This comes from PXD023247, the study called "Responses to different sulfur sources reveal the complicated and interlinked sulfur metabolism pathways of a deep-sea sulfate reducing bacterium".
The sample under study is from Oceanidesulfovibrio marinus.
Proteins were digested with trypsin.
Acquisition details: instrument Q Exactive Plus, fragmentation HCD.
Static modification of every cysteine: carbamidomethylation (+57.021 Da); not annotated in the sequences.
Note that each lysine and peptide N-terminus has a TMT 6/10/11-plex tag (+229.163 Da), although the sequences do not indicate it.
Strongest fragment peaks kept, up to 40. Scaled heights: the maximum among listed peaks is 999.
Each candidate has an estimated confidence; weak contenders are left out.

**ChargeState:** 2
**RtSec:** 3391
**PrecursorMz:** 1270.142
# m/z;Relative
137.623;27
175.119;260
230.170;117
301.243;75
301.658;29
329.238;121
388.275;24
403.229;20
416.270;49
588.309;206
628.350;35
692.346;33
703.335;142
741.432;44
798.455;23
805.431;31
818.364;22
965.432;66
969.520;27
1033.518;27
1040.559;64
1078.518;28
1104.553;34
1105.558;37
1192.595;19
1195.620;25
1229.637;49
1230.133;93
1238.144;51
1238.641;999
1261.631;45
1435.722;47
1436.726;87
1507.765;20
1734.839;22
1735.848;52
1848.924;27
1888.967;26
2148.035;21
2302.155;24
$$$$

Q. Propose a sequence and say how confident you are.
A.
1) VSM[+15.9949]ELGGNAPFLIFDDANLDR (99%)

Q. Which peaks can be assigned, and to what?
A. 175.119: y_1+, 230.170: tag ion, 301.243: a_1+, 329.238: b_1+, 388.275: a_2+, 403.229: y_3+, 416.270: b_2+, 588.309: y_5+, 628.350: b_4-CH4SO+, 692.346: b_4+, 703.335: y_6+, 741.432: b_5-CH4SO+, 798.455: b_6-CH4SO+, 805.431: b_5+, 818.364: y_7+, 965.432: y_8+, 969.520: b_8-CH4SO+, 1033.518: b_8+, 1040.559: b_9-CH4SO+, 1078.518: y_9+, 1104.553: b_9+, 1105.558: b_9+ iso1, 1238.144: prec-CH4SO++, 1261.631: prec-NH3++, 1435.722: y_12+, 1734.839: y_16+

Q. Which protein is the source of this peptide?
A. NAD-dependent succinate-semialdehyde dehydrogenase (E8L03_12725, A0ABX6NGP5), residues 252 to 272 (shared; other genes: 1).

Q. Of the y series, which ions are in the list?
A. y1, y3, y5, y6, y7, y8, y9, y12 and y16.